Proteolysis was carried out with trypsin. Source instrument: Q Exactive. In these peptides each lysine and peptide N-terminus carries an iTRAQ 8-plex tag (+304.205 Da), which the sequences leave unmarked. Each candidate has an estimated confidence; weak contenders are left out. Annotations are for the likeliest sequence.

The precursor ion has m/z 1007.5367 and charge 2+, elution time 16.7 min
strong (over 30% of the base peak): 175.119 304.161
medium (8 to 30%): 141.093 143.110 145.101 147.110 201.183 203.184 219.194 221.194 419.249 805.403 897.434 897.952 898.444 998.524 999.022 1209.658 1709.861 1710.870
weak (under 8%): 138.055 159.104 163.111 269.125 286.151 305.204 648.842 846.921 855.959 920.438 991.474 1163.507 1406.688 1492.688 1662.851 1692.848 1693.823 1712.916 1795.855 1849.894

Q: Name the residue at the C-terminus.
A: Arginine (R)

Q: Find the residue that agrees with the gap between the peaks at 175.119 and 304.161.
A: Gap: 129.042 | Match: glutamate (E) | Residue mass: 129.043

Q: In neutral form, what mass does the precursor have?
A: 2013.059 Da; that is (m/z − 1.00728) times 2.

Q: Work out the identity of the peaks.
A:
- y2+, 304.161
- y1+, 175.119
- y7+, 805.403
- parent-NH3++, 999.022
- b5+, 1209.658
- b1+, 419.249
- parent-H2O++, 998.524
- y10+, 1163.507
- y8+, 920.438
- b10++, 855.959
- y2-H2O+, 286.151
- b6++, 648.842

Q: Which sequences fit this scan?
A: NKNEDSLSVDER, 99%

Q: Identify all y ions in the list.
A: y1, y2, y7, y8 and y10.

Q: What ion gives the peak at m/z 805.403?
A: That's y7+ at m/z 805.403, in other words the last 7 residues (SLSVDER), charge 1+.

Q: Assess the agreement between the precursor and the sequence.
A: The mass error is 0.0 ppm, as the calculated m/z is 1007.5367.

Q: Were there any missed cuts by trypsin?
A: The missed-cleavage count is 1, with no cut after K2.